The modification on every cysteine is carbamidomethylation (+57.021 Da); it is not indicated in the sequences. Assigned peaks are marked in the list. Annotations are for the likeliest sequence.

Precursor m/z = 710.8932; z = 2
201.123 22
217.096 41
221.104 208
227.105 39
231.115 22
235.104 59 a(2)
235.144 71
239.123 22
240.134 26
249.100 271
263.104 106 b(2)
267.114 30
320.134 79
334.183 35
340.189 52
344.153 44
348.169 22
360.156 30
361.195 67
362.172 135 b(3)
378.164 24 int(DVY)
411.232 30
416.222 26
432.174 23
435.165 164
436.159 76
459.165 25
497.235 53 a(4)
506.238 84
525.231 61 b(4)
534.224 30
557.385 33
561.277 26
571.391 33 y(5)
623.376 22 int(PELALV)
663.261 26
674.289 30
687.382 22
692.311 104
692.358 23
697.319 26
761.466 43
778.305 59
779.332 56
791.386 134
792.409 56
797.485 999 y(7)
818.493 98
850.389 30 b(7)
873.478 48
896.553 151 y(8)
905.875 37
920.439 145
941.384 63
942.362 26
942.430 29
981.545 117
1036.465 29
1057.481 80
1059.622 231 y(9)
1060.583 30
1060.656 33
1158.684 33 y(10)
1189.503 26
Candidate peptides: {"FDVYVPELALVR": "90%"}
Chemical formula: C68H105N15O18; Monoisotopic mass: 1419.7762 Da; Explained intensity: 40%; Backbone bonds with an ion: 5 of 11; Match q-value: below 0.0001; Observed mass: 1419.772 Da; Order not fixed by the main ion series: F1-D2, P6-E7, L8-R12

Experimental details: Species sampled: Oncorhynchus mykiss. Conditions of this sample: material: posterior intestinal mucosa; treatment: Yersinia ruckeri biotype 1 (CSF007-82) bath exposure; time: 3 days post exposure; extract: FASP tryptic digest. Proteolysis: trypsin. Which instrument? TripleTOF 5600.